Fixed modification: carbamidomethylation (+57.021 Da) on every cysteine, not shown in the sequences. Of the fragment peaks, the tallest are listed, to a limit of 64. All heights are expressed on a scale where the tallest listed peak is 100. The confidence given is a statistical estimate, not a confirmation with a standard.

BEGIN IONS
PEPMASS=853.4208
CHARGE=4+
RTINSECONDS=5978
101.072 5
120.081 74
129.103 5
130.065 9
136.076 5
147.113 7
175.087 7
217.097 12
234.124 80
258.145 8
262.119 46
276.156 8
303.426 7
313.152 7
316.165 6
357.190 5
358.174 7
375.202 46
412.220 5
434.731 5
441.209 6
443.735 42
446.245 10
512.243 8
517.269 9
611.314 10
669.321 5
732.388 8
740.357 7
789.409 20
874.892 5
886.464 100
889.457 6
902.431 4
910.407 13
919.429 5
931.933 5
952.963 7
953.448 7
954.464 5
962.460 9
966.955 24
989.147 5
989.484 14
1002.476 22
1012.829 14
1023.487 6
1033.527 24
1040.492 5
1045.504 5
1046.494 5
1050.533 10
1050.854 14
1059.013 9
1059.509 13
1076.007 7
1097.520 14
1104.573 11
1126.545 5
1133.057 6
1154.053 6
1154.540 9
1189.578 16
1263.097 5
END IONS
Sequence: NFLAGSQDNVISQIPSQVQELAFPGSAQAVEK with a calcium ion in place of two protons (+37.947 Da) (unlocalised)
Confidence in the match: 40%
Peak annotations:
886.464 → y9
234.124 → a2
120.081 → immonium F
375.202 → b3
262.119 → b2
443.735 → y9^2
1033.527 → y10
789.409 → y8
1104.573 → y11
962.460 → y18^2
517.269 → y10^2
276.156 → y2
732.388 → y7
512.243 → internal-PGSAQA
258.145 → y2-18
953.448 → y18-18^2
358.174 → b3-17
147.113 → y1
313.152 → internal-PSQ
441.209 → internal-PGSAQ
316.165 → internal-AFP
101.072 → immonium Q
1046.494 → b10
357.190 → b3-18
1126.545 → y21^2
129.103 → y1-18
412.220 → internal-PSQV
434.731 → y9-18^2

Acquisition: Protein cleavage by trypsin. How were the ions fragmented? By HCD.